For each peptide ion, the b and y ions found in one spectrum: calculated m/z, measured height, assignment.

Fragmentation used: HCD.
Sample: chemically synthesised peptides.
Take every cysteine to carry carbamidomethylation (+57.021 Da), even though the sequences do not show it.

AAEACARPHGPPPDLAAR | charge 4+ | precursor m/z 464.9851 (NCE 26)
143.0815 39 b(2)
175.1190 11 y(1)
246.1561 22 y(2)
272.1241 6 b(3)
317.1932 76 y(3)
370.2085 8 y(7) 2+
373.5102 33 b(11) 3+
418.7349 28 y(8) 2+
430.2773 48 y(4)
447.2456 10 y(9) 2+
482.7245 12 b(9) 2+
505.5930 6 y(14) 3+
511.2353 49 b(10) 2+
529.2720 23 y(15) 3+
545.3042 28 y(5)
559.7617 28 b(11) 2+
572.2863 64 y(16) 3+
595.9653 61 y(17) 3+
642.3520 35 y(12) 2+
642.3569 35 y(6)
714.3279 100 b(14) 2+
730.3301 8 b(7)
739.4097 26 y(7)
757.8859 21 y(14) 2+
770.8699 9 b(15) 2+
793.4044 9 y(15) 2+
893.4839 6 y(9)

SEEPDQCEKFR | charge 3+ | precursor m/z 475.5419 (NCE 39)
175.1190 100 y(1)
217.0819 88 b(2)
322.1874 46 y(2)
370.1814 9 y(5) 2+
434.2107 8 y(6) 2+
450.2823 30 y(3)
491.7242 32 y(7) 2+
540.2505 55 y(8) 2+
579.3250 32 y(4)
739.3556 57 y(5)
867.4141 34 y(6)
982.4411 52 y(7)

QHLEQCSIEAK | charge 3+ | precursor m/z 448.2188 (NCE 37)
147.1128 57 y(1)
218.1499 100 y(2)
254.6293 4 b(4) 2+
266.1248 40 b(2)
318.6586 3 b(5) 2+
347.1925 43 y(3)
379.2088 40 b(3)
460.2766 29 y(4)
508.2514 30 b(4)
547.3086 54 y(5)
636.3100 11 b(5)
707.3392 17 y(6)

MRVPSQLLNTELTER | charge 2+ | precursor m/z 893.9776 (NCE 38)
175.1190 100 y(1)
288.1489 92 b(2)
304.1616 6 y(2)
387.2173 23 b(3)
405.2092 8 y(3)
406.7260 7 b(7) 2+
518.2933 37 y(4)
571.3021 19 b(5)
647.3359 9 y(5)
699.3607 26 b(6)
700.8726 6 y(12) 2+
748.3835 15 y(6)
812.4447 32 b(7)
862.4265 28 y(7)
925.5288 24 b(8)
975.5106 45 y(8)
1039.5717 14 b(9)
1088.5946 24 y(9)
1269.6620 39 b(11)
1303.6852 17 y(11)
1400.7380 81 y(12)
1499.8064 16 y(13)

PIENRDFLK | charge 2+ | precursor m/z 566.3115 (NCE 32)
147.1128 70 y(1)
211.1441 28 b(2)
260.1969 18 y(2)
340.1867 10 b(3)
363.1825 23 b(6) 2+
396.7218 3 y(6) 2+
407.2653 21 y(3)
436.7167 31 b(7) 2+
454.2296 1 b(4)
461.2431 6 y(7) 2+
493.2587 9 b(8) 2+
517.7851 21 y(8) 2+
522.2922 4 y(4)
610.3307 6 b(5)
678.3933 3 y(5)
725.3577 48 b(6)
792.4363 28 y(6)
872.4261 45 b(7)
921.4789 100 y(7)
985.5101 54 b(8)
1034.5629 46 y(8)

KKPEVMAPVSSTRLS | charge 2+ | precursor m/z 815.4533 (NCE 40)
257.1972 18 b(2)
375.2350 4 y(3)
441.2493 2 b(8) 2+
459.2562 2 y(9) 2+
476.2827 4 y(4)
563.3148 8 y(5)
582.3610 2 b(5)
628.3394 10 b(12) 2+
650.3468 14 y(6)
749.4152 7 y(7)
751.4058 2 y(14) 2+
784.4386 5 b(7)
846.4680 100 y(8)
917.5051 48 y(9)
1048.5455 45 y(10)
1147.6140 28 y(11)
1276.6566 10 y(12)
1373.7094 31 y(13)

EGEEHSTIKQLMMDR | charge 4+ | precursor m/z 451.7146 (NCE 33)
175.1190 55 y(1)
187.0713 6 b(2)
276.6171 1 y(4) 2+
290.1459 20 y(2)
379.2036 2 y(9) 3+
421.1864 100 y(3)
461.2359 4 y(7) 2+
552.2269 42 y(4)
568.3018 2 y(9) 2+
611.8177 5 y(10) 2+
665.3109 24 y(5)
793.3695 13 y(6)
883.3792 2 b(8)
921.4645 5 y(7)